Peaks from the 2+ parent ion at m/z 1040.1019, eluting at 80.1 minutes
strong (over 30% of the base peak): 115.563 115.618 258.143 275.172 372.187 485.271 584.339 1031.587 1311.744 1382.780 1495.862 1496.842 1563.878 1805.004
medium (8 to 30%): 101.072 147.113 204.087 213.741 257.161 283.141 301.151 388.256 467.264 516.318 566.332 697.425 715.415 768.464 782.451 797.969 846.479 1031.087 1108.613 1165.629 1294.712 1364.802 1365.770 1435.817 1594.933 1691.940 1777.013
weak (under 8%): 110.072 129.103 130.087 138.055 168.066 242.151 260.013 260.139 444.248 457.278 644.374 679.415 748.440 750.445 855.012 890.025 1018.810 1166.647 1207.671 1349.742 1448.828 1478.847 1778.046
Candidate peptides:
1. ATQALVLAPTRELAQQIQK: 0.99
Precursor mass error: +2.1 ppm; Intensity explained: 82%; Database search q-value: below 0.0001; Protein match: Eukaryotic initiation factor 4A-I (Eif4a1, P60843); Residues: 100-118; Organism: Mus musculus; Measured neutral mass: 2078.189 Da
Ions assigned: 101.072: imm(Q), 129.103: y1-H2O, 130.087: y1-NH3, 147.113: y1, 242.151: int(QI), 257.161: y2-H2O, 258.143: y2-NH3, 275.172: y2, 283.141: b3-H2O, 301.151: b3, 372.187: b4, 388.256: y3, 457.278: a5, 467.264: b5-H2O, 485.271: b5, 516.318: y4, 566.332: b6-H2O, 584.339: b6, 644.374: y5, 679.415: b7-H2O, 697.425: b7, 715.415: y6, 748.440: y13(2+), 750.445: b8-H2O, 768.464: b8, 782.451: b15(2+), 797.969: y14(2+), 846.479: b16(2+), 890.025: y16(2+), 1031.087: parent-H2O(2+), 1031.587: parent-NH3(2+), 1294.712: y11-NH3, 1311.744: y11, 1364.802: b13, 1365.770: y12-NH3, 1382.780: y12, 1435.817: b14, 1478.847: y13-NH3, 1495.862: y13, 1563.878: b15, 1594.933: y14, 1691.940: b16, 1805.004: b17

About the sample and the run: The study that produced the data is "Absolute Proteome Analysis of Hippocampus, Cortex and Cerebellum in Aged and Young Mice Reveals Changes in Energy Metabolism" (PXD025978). Material from Mus musculus was analysed. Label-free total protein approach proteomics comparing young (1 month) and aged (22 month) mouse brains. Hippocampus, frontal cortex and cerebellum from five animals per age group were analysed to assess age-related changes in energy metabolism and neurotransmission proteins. Conditions of this sample: strain: C57BL/10J; extract: SDS lysate, MED FASP LysC and trypsin digest. enzyme=trypsin. Instrument and fragmentation method: Q Exactive HF, HCD.